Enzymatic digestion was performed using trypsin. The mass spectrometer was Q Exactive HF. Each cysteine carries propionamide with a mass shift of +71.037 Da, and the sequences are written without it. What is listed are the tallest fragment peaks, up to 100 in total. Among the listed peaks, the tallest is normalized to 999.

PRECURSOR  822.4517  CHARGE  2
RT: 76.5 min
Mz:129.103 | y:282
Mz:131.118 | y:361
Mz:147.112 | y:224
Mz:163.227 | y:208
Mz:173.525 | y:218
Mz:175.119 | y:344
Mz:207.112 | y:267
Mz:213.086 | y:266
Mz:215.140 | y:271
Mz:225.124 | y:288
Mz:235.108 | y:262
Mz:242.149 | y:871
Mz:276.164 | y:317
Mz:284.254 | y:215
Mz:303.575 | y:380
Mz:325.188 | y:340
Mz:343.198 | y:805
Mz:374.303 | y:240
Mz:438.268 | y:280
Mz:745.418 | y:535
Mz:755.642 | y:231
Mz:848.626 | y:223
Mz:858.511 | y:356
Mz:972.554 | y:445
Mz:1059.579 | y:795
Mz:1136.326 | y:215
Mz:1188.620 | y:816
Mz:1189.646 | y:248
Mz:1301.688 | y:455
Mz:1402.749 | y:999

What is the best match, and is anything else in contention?
  IQTLESNLENLLTR 99%

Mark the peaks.
175.12  y1
215.14  internal TL
225.12  b2-17
242.15  b2
276.16  y2
325.19  b3-18
343.20  b3
438.27  b4-18
745.42  y6
858.51  y7
972.55  y8
1059.58  y9
1188.62  y10
1301.69  y11
1402.75  y12

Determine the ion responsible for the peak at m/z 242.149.
m/z 242.149 is identified as b2, representing the first 2 residues (IQ), charge 1+.

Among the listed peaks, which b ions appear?
b2 and b3.